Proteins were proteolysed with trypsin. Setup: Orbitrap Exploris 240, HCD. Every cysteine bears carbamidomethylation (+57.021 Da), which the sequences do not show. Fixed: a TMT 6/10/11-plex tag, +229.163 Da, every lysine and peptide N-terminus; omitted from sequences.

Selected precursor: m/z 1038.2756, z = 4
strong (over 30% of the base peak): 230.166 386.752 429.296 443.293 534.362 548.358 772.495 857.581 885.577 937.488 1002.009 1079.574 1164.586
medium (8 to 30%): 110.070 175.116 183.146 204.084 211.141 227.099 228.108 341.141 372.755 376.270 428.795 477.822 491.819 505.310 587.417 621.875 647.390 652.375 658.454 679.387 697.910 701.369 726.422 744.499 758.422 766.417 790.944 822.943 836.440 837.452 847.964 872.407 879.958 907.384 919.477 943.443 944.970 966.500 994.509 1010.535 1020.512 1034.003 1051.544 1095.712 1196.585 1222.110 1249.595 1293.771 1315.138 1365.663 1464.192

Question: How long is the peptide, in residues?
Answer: Residues: 30.

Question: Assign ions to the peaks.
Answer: 183.146: internal-IP-CO, 211.141: internal-IP, 227.099: internal-PE, 230.166: intact tag, 341.141: internal-ENP, 376.270: y1, 386.752: b3++, 443.293: b4++, 491.819: b5++, 505.310: y2, 548.358: b6++, 587.417: b1, 621.875: b7++, 652.375: y3, 658.454: b2, 679.387: b8++, 744.499: a3, 758.422: b10++, 766.417: y4, 772.495: b3, 822.943: b11++, 837.452: y5, 857.581: a4, 879.958: b12++, 885.577: b4, 919.477: b13-H2O++, 966.500: y6, 1002.009: y15-CH4SO++, 1034.003: y15++, 1079.574: y7, 1095.712: b6, 1164.586: y18-CH4SO++, 1196.585: y18++, 1293.771: b8-CH4SO

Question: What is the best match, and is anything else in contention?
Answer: KANIPIM[+15.9949]DTGENPEVPFPRDM[+15.9949]IDLEANFEK
Reliability: high

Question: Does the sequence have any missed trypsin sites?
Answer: The sequence shows 2: after K1 and R19.

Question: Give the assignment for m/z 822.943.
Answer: At m/z 822.943: b11++, corresponding to the first 11 residues (KANIPIMDTGE), charge 2+.